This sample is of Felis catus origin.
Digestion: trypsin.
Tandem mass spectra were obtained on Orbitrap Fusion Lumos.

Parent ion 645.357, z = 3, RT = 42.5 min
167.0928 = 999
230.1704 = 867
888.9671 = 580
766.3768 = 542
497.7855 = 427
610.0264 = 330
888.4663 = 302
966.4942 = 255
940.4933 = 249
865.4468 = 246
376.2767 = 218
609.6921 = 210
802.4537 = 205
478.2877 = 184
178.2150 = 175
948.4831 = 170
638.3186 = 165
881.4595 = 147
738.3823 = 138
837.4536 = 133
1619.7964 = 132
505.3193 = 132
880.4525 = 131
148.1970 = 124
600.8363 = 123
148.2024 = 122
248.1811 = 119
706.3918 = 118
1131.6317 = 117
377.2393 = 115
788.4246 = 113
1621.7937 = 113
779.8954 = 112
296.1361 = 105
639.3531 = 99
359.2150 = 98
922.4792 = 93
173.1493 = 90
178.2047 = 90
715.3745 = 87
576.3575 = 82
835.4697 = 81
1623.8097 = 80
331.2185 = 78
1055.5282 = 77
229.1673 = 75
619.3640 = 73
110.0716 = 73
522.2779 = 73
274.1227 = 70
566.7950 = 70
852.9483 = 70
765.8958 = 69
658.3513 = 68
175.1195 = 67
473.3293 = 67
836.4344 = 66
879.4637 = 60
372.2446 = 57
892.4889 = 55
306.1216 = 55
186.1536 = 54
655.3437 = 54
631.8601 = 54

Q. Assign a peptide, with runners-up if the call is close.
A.
* (tmt)-EYK(tmt)DSFSNEK(tmt) | very strong

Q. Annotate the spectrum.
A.
376.2767 → y1
505.3193 → y2
619.3640 → y3
706.3918 → y4
940.4933 → y6
1055.5282 → y7
788.4246 → y9++
359.2150 → b1
522.2779 → b2
497.7855 → b4++
658.3513 → b7++
715.3745 → b8++
779.8954 → b9++
836.4344 → y5-NH3
922.4792 → y6-H2O
331.2185 → a1
639.3531 → p-H2O+++
230.1704 → intact tag

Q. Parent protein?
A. Attractin (ATRN, A0ABI7Y719), residues 1222 to 1231.

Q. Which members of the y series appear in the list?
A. y1, y2, y3, y4, y6, y7 and y9.